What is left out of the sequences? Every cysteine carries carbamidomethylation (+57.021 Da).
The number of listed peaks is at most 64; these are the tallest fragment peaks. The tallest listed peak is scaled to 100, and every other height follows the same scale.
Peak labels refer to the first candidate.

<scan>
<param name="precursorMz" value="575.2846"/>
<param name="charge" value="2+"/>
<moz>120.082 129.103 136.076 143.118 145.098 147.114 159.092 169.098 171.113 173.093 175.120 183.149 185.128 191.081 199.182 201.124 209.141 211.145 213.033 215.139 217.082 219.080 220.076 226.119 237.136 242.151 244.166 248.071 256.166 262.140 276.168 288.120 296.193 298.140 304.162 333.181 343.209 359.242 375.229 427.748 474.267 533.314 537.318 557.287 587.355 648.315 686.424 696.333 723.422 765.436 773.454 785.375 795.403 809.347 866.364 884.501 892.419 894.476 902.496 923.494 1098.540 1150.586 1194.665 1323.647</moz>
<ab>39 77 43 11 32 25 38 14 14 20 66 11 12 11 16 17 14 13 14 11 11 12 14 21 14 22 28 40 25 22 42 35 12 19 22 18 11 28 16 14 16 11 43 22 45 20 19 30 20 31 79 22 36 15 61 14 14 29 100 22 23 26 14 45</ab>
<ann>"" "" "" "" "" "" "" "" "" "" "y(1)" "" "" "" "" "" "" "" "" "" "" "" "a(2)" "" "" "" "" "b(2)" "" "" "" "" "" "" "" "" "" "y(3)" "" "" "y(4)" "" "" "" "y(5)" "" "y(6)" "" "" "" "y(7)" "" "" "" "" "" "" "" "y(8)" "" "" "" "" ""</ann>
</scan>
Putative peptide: SCESVLDLAR (0.99)
Mass error: +4.4 ppm; Explained intensity: 24%; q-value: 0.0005; Organism: Streptomyces rimosus; Neutral mass: 1148.555 Da; Order not shown by the fragments: S1-C2, L8-A9

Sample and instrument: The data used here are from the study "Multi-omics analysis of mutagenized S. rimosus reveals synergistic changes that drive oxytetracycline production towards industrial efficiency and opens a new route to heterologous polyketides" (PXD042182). The sample was prepared from Streptomyces rimosus subsp. rimosus. Sample conditions: material: cells. The sample was digested using trypsin. The data come from Q Exactive HF. Fragment m/z values are singly charged equivalents where a charge could be assigned, and as recorded otherwise.